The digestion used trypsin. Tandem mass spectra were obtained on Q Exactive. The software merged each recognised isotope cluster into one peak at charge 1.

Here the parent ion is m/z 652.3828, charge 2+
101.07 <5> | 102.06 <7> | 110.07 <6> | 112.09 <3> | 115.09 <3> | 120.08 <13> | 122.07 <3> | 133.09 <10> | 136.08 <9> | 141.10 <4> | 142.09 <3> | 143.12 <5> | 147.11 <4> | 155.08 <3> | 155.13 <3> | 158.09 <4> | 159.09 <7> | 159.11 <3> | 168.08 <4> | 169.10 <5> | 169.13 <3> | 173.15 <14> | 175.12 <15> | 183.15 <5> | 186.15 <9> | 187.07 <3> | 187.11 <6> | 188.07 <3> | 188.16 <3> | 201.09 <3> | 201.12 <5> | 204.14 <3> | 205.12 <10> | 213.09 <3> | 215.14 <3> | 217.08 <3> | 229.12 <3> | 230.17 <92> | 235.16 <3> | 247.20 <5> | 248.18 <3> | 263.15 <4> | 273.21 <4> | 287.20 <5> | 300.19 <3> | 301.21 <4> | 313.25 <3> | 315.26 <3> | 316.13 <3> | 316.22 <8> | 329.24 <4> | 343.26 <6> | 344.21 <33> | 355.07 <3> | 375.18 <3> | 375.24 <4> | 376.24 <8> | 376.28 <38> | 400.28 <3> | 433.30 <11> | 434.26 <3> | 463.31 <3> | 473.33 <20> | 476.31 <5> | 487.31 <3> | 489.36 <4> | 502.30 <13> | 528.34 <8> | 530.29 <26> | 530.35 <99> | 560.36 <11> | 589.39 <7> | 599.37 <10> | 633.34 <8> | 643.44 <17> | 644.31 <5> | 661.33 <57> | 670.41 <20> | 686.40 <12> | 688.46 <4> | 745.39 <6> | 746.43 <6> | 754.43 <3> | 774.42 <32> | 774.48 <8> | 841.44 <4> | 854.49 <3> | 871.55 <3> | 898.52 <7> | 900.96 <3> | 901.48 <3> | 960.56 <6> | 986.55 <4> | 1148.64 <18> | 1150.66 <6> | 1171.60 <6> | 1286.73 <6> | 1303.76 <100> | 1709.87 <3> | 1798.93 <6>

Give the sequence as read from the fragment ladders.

The neutral mass is 1302.751 Da for the 2+ precursor at m/z 652.3828.

Starting from water plus a proton (19.018), the y series reads from the C-terminus:
y1 376.28: +357.26 = K(+229.16)
y2 433.30: +57.02 = G
y3 530.35: +97.05 = P
y4 643.44: +113.09 = L/I
y5 774.48: +131.04 = M
y6 960.56: +186.08 = W
Gap between the last y ion and the whole peptide (MH+): 343.20 = N with the terminal +229.16

Starting from a proton (1.007), the b series reads from the N-terminus:
b1 344.21: +343.20 = N with the terminal +229.16
b2 530.29: +186.08 = W
b3 661.33: +131.04 = M
b4 774.42: +113.09 = L/I
Last b ion to whole peptide (MH+, less water): 511.33 = a gap of unknown composition

The peptide matched here is (tmt)-NWMIPGK(tmt); its mass is calculated as 1302.752 Da. The ladders do not distinguish L from I.

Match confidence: high
Ion assignments: precursor = 1303.76; y(3) = 530.35; intact tag = 230.17; b(3) = 661.33; y(1) = 376.28; b(1) = 344.21; b(4) = 774.42; b(2) = 530.29; y(4) = 643.44; a(2) = 502.30; y(2) = 433.30; y(5) = 774.48; a(1) = 316.22; a(3) = 633.34; Imm-W = 159.09; a(4) = 746.43; y(6) = 960.56; b(3)-NH3 = 644.31